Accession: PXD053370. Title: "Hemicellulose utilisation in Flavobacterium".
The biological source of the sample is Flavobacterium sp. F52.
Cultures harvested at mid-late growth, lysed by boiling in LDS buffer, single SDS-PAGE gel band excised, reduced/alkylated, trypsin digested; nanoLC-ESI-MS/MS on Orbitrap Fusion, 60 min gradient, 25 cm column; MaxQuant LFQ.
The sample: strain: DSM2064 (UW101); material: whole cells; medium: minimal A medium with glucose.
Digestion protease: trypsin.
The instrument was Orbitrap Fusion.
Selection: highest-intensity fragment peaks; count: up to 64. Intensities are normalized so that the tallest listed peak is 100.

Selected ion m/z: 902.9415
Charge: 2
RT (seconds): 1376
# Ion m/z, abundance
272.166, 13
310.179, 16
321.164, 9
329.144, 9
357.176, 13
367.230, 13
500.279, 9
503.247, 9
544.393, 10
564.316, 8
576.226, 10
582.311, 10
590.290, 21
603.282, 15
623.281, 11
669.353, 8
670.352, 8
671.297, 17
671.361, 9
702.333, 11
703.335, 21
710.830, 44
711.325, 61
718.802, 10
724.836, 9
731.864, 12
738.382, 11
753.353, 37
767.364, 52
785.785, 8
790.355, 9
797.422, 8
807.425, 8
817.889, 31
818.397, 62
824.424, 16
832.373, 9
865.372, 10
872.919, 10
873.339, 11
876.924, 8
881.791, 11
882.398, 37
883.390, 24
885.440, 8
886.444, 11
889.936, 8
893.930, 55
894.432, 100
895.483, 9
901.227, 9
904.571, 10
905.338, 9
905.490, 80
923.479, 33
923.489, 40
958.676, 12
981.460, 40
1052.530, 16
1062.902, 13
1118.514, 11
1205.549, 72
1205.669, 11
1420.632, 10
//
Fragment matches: y5 = 590.290 | y6 +Y = 753.353 | y7 +E = 882.398 | y8 +V = 981.460 | y9 +H = 1118.514 | y10 +S = 1205.549 | y10²⁺ = 603.282 | y12 +NT = 1420.632 | y12²⁺ = 710.830 | y13²⁺ +I = 767.364 | y14²⁺ +T = 817.889 | b3 +GIT = 272.166 | b8 = 824.424 | b9 +V = 923.489 | b10 +E = 1052.530 | y7-NH3 = 865.372 | b4-H2O = 367.230 | b7-H2O = 669.353 | b7-NH3 = 670.352 | b9-H2O = 905.490 | prec-H2O²⁺ = 893.930 | prec-NH3²⁺ = 894.432 | y12²⁺ M+1 = 711.325
Assignment: GITINTSHVEYETANR
Reliability: 99%
Mods: none
Formula: C76H121N23O28
Cleavages seen: 9 of 15
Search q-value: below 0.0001
Measured neutral mass: 1803.868 Da